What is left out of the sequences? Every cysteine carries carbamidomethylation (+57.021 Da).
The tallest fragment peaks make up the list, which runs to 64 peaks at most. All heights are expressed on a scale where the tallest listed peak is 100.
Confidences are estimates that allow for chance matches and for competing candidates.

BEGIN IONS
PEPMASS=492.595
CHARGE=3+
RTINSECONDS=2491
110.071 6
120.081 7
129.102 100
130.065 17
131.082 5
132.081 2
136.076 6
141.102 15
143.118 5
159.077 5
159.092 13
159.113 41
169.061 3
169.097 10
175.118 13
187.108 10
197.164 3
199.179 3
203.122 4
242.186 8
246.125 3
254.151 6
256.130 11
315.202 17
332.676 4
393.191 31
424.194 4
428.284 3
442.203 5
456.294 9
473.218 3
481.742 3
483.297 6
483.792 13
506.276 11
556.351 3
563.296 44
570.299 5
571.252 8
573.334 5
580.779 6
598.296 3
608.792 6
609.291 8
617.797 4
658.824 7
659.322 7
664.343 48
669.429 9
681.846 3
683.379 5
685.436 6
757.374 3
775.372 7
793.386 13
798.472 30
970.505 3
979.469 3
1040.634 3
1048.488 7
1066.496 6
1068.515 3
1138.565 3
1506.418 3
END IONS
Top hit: IKPASWETGISMR (99%)
PTMs: none
Chemical formula: C65H106N18O19S
Calculated monoisotopic mass: 1474.7602 Da
Bond coverage: 10 of 12
Source protein: Neuropilin-1 (Nrp1, Q9QWJ9)
Species: Rattus norvegicus
Order not shown by the fragments: P3-A4, S11-M12
Peak annotations: W immonium = 159.092 | y1 = 175.118 | b2 = 242.186 | int. PAS = 256.130 | y6²⁺ = 332.676 | y3 = 393.191 | y4 = 506.276 | y5 = 563.296 | int. PASWE = 571.252 | y11-H2O²⁺ = 608.792 | y11-H2O²⁺ 13C = 609.291 | y11²⁺ = 617.797 | y6 = 664.343 | y12²⁺ = 681.846 | y7-H2O = 775.372 | y7 = 793.386 | b9 = 970.505 | y8 = 979.469 | y9-H2O = 1048.488 | y9 = 1066.496

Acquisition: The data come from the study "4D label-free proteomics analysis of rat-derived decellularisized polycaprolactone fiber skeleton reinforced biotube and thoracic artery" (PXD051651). Biological source: Rattus norvegicus. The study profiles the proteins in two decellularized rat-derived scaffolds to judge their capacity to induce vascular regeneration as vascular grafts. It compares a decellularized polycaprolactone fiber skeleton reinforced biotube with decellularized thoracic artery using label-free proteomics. Experimental condition: material: decellularized polycaprolactone fiber reinforced biotube. Protein cleavage by trypsin. The spectra come from Orbitrap Fusion, and fragmentation was by HCD.